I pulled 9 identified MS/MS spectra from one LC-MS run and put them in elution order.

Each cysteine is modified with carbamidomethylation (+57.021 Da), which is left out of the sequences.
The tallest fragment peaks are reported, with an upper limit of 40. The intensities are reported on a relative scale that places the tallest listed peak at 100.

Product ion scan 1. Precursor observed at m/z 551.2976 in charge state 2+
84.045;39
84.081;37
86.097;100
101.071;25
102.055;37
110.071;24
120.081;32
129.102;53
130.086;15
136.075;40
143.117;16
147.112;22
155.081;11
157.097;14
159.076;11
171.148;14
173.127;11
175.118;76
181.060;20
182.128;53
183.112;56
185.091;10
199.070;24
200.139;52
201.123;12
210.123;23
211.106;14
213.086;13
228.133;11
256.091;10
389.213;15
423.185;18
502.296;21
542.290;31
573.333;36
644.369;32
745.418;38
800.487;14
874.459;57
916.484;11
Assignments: y1 at 175.118, y3 at 389.213, y4 at 502.296, y5 at 573.333, y6 at 644.369, y7 at 745.418, y8 at 874.459, b2 at 228.133, b2-H2O at 210.123, b2-NH3 at 211.106, a1 at 101.071, a2 at 200.139, prec-H2O 2+ at 542.290, E-H2O immonium at 84.045, L/I immonium at 86.097, E immonium at 102.055
Rank 1: QVETAALVDR 0.99

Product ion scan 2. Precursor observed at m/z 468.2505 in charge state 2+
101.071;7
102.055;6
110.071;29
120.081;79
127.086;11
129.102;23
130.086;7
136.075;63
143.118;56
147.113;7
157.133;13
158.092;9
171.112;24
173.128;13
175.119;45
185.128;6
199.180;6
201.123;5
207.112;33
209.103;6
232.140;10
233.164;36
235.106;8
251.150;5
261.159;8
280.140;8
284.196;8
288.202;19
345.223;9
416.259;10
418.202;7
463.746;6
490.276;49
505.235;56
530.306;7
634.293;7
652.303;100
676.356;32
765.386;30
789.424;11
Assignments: y1 at 175.119, y3 at 418.202, y4 at 505.235, y5 at 652.303, y6 at 765.386, b2 at 171.112, b3 at 284.196, y1-NH3 at 158.092, y5-H2O at 634.293, a2 at 143.118, internal FS-CO at 207.112, internal IF-CO at 233.164, internal FS at 235.106, internal IF at 261.159, Q immonium at 101.071, F immonium at 120.081
Rank 1: GLIFSQDR 0.99

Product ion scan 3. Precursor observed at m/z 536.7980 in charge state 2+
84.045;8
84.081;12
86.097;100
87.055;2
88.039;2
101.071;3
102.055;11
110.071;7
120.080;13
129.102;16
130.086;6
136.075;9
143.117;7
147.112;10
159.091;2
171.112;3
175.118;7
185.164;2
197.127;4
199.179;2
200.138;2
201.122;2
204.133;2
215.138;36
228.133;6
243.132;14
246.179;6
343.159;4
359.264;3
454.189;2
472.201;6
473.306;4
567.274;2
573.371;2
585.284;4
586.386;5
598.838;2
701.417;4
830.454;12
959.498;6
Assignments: y1 at 147.112, y2 at 246.179, y3 at 359.264, y4 at 473.306, y5 at 586.386, y6 at 701.417, y7 at 830.454, y8 at 959.498, b2 at 243.132, y1-H2O at 129.102, y1-NH3 at 130.086, a2 at 215.138, internal LN-CO at 200.138, internal LN at 228.133, internal DLN at 343.159, internal EDLN at 472.201, E-H2O immonium at 84.045, K-NH3 immonium at 84.081, L/I immonium at 86.097, N immonium at 87.055, D immonium at 88.039, E immonium at 102.055
Rank 1: LEEDLNIVK 0.99

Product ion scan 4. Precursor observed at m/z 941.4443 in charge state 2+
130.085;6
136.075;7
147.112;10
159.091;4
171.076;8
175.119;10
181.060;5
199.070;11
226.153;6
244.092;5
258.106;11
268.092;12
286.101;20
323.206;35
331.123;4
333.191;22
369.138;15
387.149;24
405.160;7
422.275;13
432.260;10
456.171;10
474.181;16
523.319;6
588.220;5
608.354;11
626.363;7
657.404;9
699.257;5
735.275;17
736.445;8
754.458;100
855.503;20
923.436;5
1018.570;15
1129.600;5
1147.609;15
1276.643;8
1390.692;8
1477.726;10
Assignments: y1 at 147.112, y2 at 333.191, y3 at 432.260, y5 at 657.404, y6 at 754.458, y7 at 855.503, y8 at 1018.570, y9 at 1147.609, y10 at 1276.643, y11 at 1390.692, y12 at 1477.726, b4 at 405.160, b7 at 735.275, y1-NH3 at 130.085, y9-H2O at 1129.600, b2-H2O at 199.070, b3-H2O at 286.101, b4-H2O at 387.149, b5-H2O at 474.181, b6-H2O at 588.220, internal PK at 226.153, internal NE at 244.092, internal PPK at 323.206, internal SNE at 331.123, internal PPKV at 422.275, internal PPKVW at 608.354, Y immonium at 136.075, W immonium at 159.091
Rank 1: [+42.0106]-SSSTSNEEYTPPKVWK 0.99

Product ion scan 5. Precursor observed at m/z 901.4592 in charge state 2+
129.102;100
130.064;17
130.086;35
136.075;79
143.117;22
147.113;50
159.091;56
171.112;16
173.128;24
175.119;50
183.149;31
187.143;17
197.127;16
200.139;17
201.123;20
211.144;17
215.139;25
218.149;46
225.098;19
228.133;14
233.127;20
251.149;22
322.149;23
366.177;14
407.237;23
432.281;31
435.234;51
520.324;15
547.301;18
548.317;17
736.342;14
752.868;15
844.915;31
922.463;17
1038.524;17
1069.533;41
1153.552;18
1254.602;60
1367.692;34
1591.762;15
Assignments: y1 at 147.113, y2 at 218.149, y4 at 432.281, y5 at 547.301, y9 at 1038.524, y10 at 1153.552, y11 at 1254.602, y12 at 1367.692, y13 2+ at 752.868, y14 at 1591.762, y15 2+ at 844.915, b2 at 211.144, b4 at 435.234, b5 at 548.317, b9 at 922.463, b10 at 1069.533, b13 2+ at 736.342, y1-H2O at 129.102, y1-NH3 at 130.086, y2-H2O at 200.139, y2-NH3 at 201.123, a2 at 183.149, a4 at 407.237, a5 at 520.324, internal LT-CO at 187.143, internal LT-H2O at 197.127, internal LT at 215.139, internal SH at 225.098, internal HL at 251.149, internal PSH at 322.149, W immonium at 159.091
Rank 1: IPSHLTDSAFWDTLAK 0.99

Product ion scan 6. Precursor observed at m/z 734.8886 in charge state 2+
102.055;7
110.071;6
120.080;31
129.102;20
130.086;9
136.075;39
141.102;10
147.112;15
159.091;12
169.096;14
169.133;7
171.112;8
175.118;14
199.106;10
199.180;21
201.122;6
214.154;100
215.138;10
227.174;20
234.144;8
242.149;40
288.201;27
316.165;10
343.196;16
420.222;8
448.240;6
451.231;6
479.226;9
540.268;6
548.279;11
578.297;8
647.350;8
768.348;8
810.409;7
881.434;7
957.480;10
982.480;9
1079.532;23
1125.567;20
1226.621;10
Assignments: y1 at 175.118, y2 at 288.201, y6 at 768.348, y7 at 881.434, y8 at 982.480, y9 at 1079.532, y9 2+ at 540.268, b2 at 227.174, y4-H2O at 548.279, a2 at 199.180, Y immonium at 136.075
Rank 1: ILYPTLSDYDIR 0.99

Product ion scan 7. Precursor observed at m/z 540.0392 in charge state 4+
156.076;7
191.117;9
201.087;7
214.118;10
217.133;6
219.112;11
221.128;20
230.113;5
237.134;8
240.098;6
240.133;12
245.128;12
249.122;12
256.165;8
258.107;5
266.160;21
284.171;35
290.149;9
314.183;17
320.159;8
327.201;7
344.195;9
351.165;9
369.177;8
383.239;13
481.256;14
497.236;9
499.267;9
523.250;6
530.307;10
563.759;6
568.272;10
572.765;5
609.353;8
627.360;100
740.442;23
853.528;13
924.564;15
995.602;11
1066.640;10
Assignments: y2 at 284.171, y3 at 383.239, y4 at 530.307, y5 at 627.360, y5 2+ at 314.183, y6 at 740.442, y7 at 853.528, y8 at 924.564, y9 at 995.602, y10 at 1066.640, y2-H2O at 266.160, b2-H2O at 240.133, b3-H2O at 369.177, b4-H2O at 497.236, b4-H2O 2+ at 249.122, b5-H2O at 568.272, b11-H2O 2+ at 572.765, internal FA-CO at 191.117, internal AE at 201.087, internal AAA at 214.118, internal PF-CO at 217.133, internal FA at 219.112, internal GAT at 230.113, internal VH at 237.134, internal EQ-H2O at 240.098, internal PF at 245.128, internal AAL at 256.165, internal EQ at 258.107, internal FAA at 290.149, internal ATF at 320.159, internal AAAL at 327.201, internal PFV at 344.195, internal PFVH at 481.256
Rank 1: EKEQAEGATFAAALLPFVHK 0.90

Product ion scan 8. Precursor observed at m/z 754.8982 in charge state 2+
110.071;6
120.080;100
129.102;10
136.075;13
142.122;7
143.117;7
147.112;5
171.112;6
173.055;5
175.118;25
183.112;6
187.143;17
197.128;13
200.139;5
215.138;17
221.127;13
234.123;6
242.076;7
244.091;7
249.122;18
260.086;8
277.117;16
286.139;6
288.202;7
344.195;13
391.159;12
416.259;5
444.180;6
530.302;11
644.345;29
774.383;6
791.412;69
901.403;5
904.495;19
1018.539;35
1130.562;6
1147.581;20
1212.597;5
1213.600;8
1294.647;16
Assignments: y1 at 175.118, y2 at 288.202, y3 at 416.259, y4 at 530.302, y5 at 644.345, y6 at 791.412, y7 at 904.495, y8 at 1018.539, y9 at 1147.581, y10 at 1294.647, b2 at 215.138, y6-NH3 at 774.383, y9-NH3 at 1130.562, b2-H2O at 197.128, b3-H2O at 344.195, a2 at 187.143, internal TF-CO at 221.127, internal EN at 244.091, internal TF at 249.122, internal FE at 277.117, internal FEN at 391.159, F immonium at 120.080
Rank 1: LTFENLFNNQIR 0.99

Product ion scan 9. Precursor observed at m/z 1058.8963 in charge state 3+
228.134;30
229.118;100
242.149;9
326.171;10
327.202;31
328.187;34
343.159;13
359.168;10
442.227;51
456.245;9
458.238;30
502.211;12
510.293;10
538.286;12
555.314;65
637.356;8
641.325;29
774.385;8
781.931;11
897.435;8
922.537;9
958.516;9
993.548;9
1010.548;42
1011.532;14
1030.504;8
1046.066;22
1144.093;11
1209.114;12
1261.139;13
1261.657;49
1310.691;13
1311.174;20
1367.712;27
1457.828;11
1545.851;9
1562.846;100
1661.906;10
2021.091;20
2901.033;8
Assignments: y6 at 641.325, y8 at 897.435, y14 at 1562.846, y14 2+ at 781.931, y15 at 1661.906, y18 2+ at 1010.548, y19 2+ at 1046.066, y23 2+ at 1261.139, y24 2+ at 1310.691, b2 at 229.118, b3 at 328.187, b4 at 442.227, b5 at 555.314, y14-NH3 at 1545.851, y21-H2O 2+ at 1144.093, b5-NH3 at 538.286, b6-NH3 at 637.356, internal NL at 228.134, internal LQ at 242.149, internal LVN at 327.202, internal PNFV at 458.238
Rank 1: DLVNLVTDVDAPNFVPVKDILQQHGLLDS 0.90

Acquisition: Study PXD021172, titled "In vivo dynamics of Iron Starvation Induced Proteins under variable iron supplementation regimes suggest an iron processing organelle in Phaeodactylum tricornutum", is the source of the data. Sample organism: Phaeodactylum tricornutum. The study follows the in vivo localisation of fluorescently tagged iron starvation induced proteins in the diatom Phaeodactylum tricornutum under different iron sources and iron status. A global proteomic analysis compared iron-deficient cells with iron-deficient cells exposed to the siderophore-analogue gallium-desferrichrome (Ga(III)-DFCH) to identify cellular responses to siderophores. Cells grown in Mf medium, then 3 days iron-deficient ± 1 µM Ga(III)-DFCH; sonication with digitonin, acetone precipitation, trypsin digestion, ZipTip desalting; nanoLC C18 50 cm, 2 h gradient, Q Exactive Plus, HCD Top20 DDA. Experimental condition: material: cells. Digest: trypsin. Mass spectrometer: Q Exactive Plus.